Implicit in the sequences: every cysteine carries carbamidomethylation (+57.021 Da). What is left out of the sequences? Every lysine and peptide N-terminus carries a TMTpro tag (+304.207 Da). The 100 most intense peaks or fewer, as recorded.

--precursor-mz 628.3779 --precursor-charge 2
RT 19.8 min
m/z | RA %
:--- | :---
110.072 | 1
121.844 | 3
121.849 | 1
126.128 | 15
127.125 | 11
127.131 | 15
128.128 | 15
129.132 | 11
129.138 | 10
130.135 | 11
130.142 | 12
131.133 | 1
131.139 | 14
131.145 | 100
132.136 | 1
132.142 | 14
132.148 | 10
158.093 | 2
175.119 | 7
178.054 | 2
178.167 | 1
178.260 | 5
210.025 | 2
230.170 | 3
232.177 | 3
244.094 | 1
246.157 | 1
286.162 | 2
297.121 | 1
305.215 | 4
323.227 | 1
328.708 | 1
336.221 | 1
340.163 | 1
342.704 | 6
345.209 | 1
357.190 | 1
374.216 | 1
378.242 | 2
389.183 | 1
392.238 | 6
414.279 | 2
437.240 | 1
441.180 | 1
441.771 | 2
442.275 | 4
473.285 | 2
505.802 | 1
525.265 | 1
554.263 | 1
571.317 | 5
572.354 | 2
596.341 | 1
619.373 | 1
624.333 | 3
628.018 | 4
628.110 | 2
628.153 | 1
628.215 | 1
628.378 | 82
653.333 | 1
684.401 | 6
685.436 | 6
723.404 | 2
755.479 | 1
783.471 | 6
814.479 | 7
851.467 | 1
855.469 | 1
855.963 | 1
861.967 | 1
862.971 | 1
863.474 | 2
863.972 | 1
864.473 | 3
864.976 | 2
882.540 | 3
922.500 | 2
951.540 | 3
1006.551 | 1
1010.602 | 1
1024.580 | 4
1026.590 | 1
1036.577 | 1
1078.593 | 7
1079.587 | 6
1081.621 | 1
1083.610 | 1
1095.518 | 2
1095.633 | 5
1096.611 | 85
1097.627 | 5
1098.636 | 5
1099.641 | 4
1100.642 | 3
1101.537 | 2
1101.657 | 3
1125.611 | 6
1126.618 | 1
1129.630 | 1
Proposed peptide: HELVVQAR, probability 0.99
PTMs: only the fixed ones; Monoisotopic mass: 1254.7369 Da; Mass error: +3.5 ppm; Matched intensity: 64%; Observed mass: 1254.741 Da
Explained peaks: 110.072 Imm-H, 126.128 reporter, 127.125 reporter, 127.131 reporter, 128.128 reporter, 129.132 reporter, 129.138 reporter, 130.135 reporter, 130.142 reporter, 131.133 reporter, 131.139 reporter, 131.145 reporter, 132.136 reporter, 132.142 reporter, 132.148 reporter, 158.093 y1-NH3, 175.119 y1, 246.157 y2, 305.215 tag ion, 357.190 y3-NH3, 374.216 y3, 392.238 b4²⁺, 414.279 a1, 441.771 b5²⁺, 442.275 b1, 473.285 y4, 505.802 b6²⁺, 571.317 b2, 572.354 y5, 619.373 p-H2O²⁺, 628.378 p²⁺, 684.401 b3, 685.436 y6, 755.479 a4, 783.471 b4, 814.479 y7, 882.540 b5, 1010.602 b6

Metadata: The analysed material came from Mus musculus. Proteolysis: trypsin. Instrument used: Orbitrap Fusion Lumos. Fragmentation used: HCD.